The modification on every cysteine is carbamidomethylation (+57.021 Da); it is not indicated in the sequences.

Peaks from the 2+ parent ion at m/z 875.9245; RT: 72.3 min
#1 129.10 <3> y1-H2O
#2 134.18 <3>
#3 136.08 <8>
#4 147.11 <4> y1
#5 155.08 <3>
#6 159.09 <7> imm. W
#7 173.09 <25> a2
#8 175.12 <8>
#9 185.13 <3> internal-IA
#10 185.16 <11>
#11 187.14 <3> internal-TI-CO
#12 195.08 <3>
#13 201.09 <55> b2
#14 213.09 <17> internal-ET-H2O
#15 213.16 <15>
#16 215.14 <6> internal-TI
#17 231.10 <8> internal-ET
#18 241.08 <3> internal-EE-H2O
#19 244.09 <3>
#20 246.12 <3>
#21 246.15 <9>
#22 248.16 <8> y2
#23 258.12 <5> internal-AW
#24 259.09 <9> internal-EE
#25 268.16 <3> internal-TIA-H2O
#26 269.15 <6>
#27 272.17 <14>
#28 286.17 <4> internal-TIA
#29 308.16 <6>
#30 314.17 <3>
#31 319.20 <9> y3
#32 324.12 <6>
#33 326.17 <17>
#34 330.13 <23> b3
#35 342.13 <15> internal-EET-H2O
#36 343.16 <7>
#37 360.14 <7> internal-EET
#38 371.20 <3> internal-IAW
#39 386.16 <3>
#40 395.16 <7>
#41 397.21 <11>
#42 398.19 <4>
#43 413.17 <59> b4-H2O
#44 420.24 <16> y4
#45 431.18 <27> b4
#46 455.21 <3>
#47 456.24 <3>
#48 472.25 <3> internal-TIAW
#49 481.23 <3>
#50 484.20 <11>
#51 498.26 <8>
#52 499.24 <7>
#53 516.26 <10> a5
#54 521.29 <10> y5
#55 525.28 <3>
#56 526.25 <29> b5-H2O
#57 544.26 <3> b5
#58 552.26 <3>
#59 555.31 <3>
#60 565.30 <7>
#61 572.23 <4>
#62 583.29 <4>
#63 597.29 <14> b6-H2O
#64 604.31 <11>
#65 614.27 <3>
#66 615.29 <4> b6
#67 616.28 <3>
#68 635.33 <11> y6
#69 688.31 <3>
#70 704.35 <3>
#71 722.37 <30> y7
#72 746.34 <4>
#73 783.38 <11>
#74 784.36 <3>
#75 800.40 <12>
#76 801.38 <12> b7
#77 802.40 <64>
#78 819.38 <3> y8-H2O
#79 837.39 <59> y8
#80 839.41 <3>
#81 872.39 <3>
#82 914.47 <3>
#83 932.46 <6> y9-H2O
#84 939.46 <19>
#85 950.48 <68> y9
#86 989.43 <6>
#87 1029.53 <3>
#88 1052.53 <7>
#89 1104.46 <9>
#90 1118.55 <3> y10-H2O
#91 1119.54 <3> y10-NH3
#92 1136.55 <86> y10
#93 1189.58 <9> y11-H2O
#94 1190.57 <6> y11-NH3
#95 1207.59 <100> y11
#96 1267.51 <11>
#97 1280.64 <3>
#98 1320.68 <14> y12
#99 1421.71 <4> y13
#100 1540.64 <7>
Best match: AEETIAWLDSNTTATK [99%]
Formula: C75H119N19O29
Error: -4.4 ppm
Intensity explained: 67%
Species: Saccharomyces cerevisiae
Measured neutral mass: 1749.834 Da
Residues whose order the peaks leave open: A1-E2

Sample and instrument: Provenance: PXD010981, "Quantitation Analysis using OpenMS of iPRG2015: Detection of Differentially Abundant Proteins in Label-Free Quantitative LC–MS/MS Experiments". The sample was prepared from Saccharomyces cerevisiae. Sample conditions: strain: S288c (ATCC 204508); material: tryptic digest of whole cells with spiked-in protein digests; spike-in mixture: sample 1. Digestion enzyme: trypsin. These are HCD spectra acquired on Q Exactive.